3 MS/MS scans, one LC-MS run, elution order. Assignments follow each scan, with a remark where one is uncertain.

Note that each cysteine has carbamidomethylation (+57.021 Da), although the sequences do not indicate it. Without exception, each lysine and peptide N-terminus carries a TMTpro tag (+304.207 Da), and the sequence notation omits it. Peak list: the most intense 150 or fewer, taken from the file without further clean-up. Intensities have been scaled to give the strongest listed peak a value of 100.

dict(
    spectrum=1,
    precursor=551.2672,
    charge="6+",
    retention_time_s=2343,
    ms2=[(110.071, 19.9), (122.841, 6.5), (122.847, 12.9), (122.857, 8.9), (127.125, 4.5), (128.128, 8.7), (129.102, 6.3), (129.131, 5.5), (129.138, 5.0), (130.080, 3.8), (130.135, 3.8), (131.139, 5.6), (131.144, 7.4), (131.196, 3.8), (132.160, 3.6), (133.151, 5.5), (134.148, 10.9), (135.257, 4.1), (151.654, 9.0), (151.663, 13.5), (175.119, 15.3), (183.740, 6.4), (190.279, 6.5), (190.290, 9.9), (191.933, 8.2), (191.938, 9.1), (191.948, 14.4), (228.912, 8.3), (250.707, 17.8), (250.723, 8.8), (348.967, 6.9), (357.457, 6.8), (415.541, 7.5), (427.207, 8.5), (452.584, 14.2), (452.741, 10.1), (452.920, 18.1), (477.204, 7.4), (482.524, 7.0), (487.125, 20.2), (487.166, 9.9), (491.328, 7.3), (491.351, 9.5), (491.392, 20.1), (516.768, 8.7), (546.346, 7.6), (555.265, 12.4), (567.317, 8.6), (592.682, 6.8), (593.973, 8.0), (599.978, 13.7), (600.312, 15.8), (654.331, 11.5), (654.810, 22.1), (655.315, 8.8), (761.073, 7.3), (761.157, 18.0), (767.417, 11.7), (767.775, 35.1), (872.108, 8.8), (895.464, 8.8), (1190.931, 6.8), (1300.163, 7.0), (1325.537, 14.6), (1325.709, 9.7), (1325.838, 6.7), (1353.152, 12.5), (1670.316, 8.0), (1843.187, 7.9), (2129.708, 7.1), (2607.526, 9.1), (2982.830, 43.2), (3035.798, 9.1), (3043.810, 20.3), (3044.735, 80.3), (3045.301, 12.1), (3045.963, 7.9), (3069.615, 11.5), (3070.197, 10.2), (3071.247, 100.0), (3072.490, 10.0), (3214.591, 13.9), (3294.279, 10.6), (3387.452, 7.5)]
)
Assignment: KRS[Phospho]EPS[Phospho]PGSSGGVM[Oxidation]EQHLVQHDR
Chance of being right: 55%
Runners-up: KRS[Phospho]EPSPGS[Phospho]SGGVM[Oxidation]EQHLVQHDR, 15%; KRS[Phospho]EPSPGSS[Phospho]GGVM[Oxidation]EQHLVQHDR, 10%; anything else, 20%
The fragments leave the site open.
Marked peaks for the first candidate:
| m/z | ion |
|---|---|
| 175.119 | y1 |
| 427.207 | y3 |
| 555.265 | y4 |
| 654.331 | y5 |
| 767.417 | y6 |
| 452.741 | y7++ |
| 516.768 | y8++ |
| 654.810 | y10++ |
| 546.346 | b4-H3PO4++ |
| 110.071 | imm H |
| 127.125 | reporter ion |
| 128.128 | reporter ion |
| 129.131 | reporter ion |
| 129.138 | reporter ion |
| 130.135 | reporter ion |
| 131.139 | reporter ion |
| 131.144 | reporter ion |
| 133.151 | reporter ion |
| 134.148 | reporter ion |
| 655.315 | y10++ iso1 |

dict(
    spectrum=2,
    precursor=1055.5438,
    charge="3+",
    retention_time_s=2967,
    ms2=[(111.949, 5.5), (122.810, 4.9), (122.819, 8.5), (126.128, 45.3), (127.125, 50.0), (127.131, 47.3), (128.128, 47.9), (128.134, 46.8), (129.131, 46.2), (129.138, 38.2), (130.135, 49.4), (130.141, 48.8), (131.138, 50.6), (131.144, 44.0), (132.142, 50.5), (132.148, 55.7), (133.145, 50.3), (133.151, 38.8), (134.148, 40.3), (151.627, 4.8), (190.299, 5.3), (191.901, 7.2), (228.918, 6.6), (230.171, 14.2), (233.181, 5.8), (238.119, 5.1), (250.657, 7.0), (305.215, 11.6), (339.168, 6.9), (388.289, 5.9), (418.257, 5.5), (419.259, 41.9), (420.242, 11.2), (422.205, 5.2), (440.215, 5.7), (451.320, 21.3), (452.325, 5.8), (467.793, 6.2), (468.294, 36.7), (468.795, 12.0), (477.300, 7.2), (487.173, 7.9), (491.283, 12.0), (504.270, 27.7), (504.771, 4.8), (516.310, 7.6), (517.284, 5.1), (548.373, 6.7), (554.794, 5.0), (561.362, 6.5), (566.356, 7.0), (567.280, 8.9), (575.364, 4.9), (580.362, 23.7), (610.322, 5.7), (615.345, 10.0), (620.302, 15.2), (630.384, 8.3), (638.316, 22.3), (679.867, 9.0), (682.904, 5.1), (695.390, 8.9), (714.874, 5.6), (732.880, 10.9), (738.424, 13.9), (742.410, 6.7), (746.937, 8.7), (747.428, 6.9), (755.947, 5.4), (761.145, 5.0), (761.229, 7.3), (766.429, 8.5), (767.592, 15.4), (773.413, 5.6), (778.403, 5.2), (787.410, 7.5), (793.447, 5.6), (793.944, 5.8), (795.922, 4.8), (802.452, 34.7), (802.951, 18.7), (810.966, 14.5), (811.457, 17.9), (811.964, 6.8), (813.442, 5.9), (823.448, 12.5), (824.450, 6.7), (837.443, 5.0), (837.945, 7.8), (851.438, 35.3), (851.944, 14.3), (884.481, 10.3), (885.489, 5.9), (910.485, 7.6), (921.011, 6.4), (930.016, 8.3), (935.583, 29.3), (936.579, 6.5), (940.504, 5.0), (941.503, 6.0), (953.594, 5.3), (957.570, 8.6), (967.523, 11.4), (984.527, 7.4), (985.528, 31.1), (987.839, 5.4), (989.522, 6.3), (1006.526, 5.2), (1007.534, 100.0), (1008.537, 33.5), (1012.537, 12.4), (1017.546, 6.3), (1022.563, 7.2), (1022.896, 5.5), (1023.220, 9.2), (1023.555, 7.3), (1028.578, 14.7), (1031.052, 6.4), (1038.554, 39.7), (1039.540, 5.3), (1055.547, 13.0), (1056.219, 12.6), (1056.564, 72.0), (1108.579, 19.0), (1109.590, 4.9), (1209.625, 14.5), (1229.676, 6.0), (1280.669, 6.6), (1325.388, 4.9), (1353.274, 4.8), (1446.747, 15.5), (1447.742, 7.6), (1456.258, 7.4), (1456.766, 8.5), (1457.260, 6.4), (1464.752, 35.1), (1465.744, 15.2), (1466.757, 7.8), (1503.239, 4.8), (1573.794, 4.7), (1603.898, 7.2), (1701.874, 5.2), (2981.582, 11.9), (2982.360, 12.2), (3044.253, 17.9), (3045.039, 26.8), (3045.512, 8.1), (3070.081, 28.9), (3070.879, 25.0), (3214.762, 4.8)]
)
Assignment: DKT[Phospho]PVQSQQPSATTPSGADEK
Chance of being right: 98%
Runners-up: none
Marked peaks:
| m/z | ion |
|---|---|
| 451.320 | y1 |
| 580.362 | y2 |
| 695.390 | y3 |
| 766.429 | y4 |
| 823.448 | y5 |
| 910.485 | y6 |
| 1007.534 | y7 |
| 504.270 | y7++ |
| 1108.579 | y8 |
| 554.794 | y8++ |
| 1209.625 | y9 |
| 1280.669 | y10 |
| 1464.752 | y12 |
| 732.880 | y12++ |
| 420.242 | b1 |
| 517.284 | b3++ |
| 1229.676 | b5 |
| 615.345 | b5++ |
| 989.522 | y7-H2O |
| 1446.747 | y12-H2O |
| 418.257 | b2-NH3++ |
| 935.583 | b3-H3PO4 |
| 468.294 | b3-H3PO4++ |
| 566.356 | b5-H3PO4++ |
| 630.384 | b6-H3PO4++ |
| 778.403 | b8-NH3++ |
| 1055.547 | precursor+++ |
| 305.215 | intact tag |
| 126.128 | reporter ion |
| 127.125 | reporter ion |
| 127.131 | reporter ion |
| 128.128 | reporter ion |
| 128.134 | reporter ion |
| 129.131 | reporter ion |
| 129.138 | reporter ion |
| 130.135 | reporter ion |
| 130.141 | reporter ion |
| 131.138 | reporter ion |
| 131.144 | reporter ion |
| 132.142 | reporter ion |
| 132.148 | reporter ion |
| 133.145 | reporter ion |
| 133.151 | reporter ion |
| 134.148 | reporter ion |
| 452.325 | y1 iso1 |
| 468.795 | b3-H3PO4++ iso1 |
| 504.771 | y7++ iso1 |
| 824.450 | y5 iso1 |
| 936.579 | b3-H3PO4 iso1 |
| 1008.537 | y7 iso1 |
| 1109.590 | y8 iso1 |
| 1447.742 | y12-H2O iso1 |
| 1465.744 | y12 iso1 |
| 1466.757 | y12 iso2 |

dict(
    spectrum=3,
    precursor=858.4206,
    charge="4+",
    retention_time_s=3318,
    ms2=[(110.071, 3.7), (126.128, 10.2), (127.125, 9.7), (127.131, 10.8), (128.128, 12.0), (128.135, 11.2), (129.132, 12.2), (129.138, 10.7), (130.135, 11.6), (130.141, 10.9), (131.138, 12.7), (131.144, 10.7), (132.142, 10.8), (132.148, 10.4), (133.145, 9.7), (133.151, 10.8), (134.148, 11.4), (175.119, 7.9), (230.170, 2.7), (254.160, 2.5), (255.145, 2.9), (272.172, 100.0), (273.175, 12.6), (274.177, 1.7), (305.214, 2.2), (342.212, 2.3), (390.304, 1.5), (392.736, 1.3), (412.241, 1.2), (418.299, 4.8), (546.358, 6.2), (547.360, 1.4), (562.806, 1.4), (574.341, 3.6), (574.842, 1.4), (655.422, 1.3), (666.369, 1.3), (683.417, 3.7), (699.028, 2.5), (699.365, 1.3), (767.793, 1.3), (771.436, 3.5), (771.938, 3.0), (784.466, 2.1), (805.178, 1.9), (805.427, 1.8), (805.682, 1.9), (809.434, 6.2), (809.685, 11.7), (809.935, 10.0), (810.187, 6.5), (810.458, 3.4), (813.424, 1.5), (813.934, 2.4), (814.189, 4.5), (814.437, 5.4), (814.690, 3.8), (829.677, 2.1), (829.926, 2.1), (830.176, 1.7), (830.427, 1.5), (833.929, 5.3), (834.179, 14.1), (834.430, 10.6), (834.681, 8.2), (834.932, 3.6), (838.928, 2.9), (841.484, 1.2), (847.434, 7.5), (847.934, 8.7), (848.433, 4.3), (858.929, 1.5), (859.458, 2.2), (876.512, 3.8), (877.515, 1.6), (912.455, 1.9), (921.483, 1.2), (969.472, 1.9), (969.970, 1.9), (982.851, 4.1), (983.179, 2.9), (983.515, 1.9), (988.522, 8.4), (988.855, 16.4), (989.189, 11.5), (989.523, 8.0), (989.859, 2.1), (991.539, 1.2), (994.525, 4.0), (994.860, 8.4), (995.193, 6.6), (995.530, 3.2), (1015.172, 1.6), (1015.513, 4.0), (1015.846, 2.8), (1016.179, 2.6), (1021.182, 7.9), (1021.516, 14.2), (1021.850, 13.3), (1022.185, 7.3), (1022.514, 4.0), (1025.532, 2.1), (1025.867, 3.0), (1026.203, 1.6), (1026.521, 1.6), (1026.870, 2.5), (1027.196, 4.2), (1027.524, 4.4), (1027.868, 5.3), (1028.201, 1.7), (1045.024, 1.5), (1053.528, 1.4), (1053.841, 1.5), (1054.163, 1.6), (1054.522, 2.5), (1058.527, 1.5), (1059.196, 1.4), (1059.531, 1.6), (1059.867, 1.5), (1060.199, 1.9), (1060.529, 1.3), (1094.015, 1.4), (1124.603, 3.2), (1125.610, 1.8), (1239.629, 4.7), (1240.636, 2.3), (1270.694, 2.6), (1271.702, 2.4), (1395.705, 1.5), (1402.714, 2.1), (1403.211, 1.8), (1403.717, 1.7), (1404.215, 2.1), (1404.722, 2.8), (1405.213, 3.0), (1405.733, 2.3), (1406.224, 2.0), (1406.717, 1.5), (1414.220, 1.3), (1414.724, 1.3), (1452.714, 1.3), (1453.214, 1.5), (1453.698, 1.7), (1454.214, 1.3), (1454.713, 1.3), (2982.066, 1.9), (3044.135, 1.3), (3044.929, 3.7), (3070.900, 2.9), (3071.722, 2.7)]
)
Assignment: LQHTGPADDGATRS[Phospho]PS[Phospho]IDSIQKDPR
Chance of being right: 60%
Runners-up: LQHTGPADDGATRS[Phospho]PSIDS[Phospho]IQKDPR, 40%
The fragments leave the site open.
Marked peaks for the first candidate:
| m/z | ion |
|---|---|
| 175.119 | y1 |
| 272.172 | y2 |
| 574.341 | y7++ |
| 418.299 | b1 |
| 546.358 | b2 |
| 683.417 | b3 |
| 342.212 | b3++ |
| 784.466 | b4 |
| 392.736 | b4++ |
| 841.484 | b5 |
| 1124.603 | b8 |
| 562.806 | b8++ |
| 1239.629 | b9 |
| 1053.841 | b23+++ |
| 254.160 | y2-H2O |
| 255.145 | y2-NH3 |
| 771.436 | y11-H3PO4++ |
| 412.241 | b5-H2O++ |
| 847.434 | b14-H3PO4++ |
| 390.304 | a1 |
| 655.422 | a3 |
| 833.929 | precursor-H3PO4++++ |
| 110.071 | imm H |
| 305.214 | intact tag |
| 126.128 | reporter ion |
| 127.125 | reporter ion |
| 127.131 | reporter ion |
| 128.128 | reporter ion |
| 128.135 | reporter ion |
| 129.132 | reporter ion |
| 129.138 | reporter ion |
| 130.135 | reporter ion |
| 130.141 | reporter ion |
| 131.138 | reporter ion |
| 131.144 | reporter ion |
| 132.142 | reporter ion |
| 132.148 | reporter ion |
| 133.145 | reporter ion |
| 133.151 | reporter ion |
| 134.148 | reporter ion |
| 273.175 | y2 iso1 |
| 274.177 | y2 iso2 |
| 547.360 | b2 iso1 |
| 574.842 | y7++ iso1 |
| 771.938 | y11-H3PO4++ iso1 |
| 834.179 | precursor-H3PO4++++ iso1 |
| 834.430 | precursor-H3PO4++++ iso2 |
| 834.681 | precursor-H3PO4++++ iso3 |
| 847.934 | b14-H3PO4++ iso1 |
| 848.433 | b14-H3PO4++ iso2 |
| 1125.610 | b8 iso1 |
| 1240.636 | b9 iso1 |

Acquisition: The biological source of the sample is Mus musculus. Experimental condition: material: whole brain; time: postnatal day 21; extract: phosphopeptide immunoaffinity enrichment. Protease used: trypsin. Acquired on Orbitrap Fusion with HCD.